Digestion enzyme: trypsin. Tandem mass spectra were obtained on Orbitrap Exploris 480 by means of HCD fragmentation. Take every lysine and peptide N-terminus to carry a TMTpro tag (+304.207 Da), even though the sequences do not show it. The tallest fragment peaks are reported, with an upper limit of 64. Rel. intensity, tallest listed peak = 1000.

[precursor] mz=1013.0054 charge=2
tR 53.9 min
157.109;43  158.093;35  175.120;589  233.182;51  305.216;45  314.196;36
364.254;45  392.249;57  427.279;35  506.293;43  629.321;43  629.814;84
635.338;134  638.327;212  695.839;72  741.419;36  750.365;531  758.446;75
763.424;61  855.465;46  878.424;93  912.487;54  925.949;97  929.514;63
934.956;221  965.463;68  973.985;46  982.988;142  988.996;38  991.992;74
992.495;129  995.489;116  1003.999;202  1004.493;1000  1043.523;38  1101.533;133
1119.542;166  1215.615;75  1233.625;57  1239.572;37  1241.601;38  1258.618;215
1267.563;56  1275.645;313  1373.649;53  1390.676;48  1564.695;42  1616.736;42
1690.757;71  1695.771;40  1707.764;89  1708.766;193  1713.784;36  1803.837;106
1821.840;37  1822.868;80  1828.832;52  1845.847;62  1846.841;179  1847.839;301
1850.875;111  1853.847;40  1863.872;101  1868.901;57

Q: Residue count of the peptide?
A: Length: 14 residues.

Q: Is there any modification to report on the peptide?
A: No, none to report.

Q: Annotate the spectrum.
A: 175.120 = y1 +R, 758.446 = y5, 929.514 = y7 +GN, 1275.645 = y10 +QSM, 638.327 = y10 2+, 1390.676 = y11 +D, 695.839 = y11 2+, 392.249 = b1 +S, 506.293 = b2 +N, 635.338 = b3 +E, 750.365 = b4 +D, 878.424 = b5 +Q, 965.463 = b6 +S, 1267.563 = b9 +MGN, 1850.875 = b13, 925.949 = b13 2+, 157.109 = y1-H2O, 158.093 = y1-NH3, 314.196 = y2-NH3, 427.279 = y3-NH3, 741.419 = y5-NH3, 855.465 = y6-NH3, 912.487 = y7-NH3, 1043.523 = y8-NH3, 1258.618 = y10-NH3, 629.321 = y10-H2O 2+, 629.814 = y10-NH3 2+, 1373.649 = y11-NH3, 1616.736 = y13-NH3, 364.254 = a1, 1239.572 = a9, 1003.999 = precursor-H2O 2+, 1004.493 = precursor-NH3 2+, 305.216 = tag ion

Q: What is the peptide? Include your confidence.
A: SNEDQSMGNWQIRR (secure)

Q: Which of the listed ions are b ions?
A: b1, b2, b3, b4, b5, b6, b9 and b13.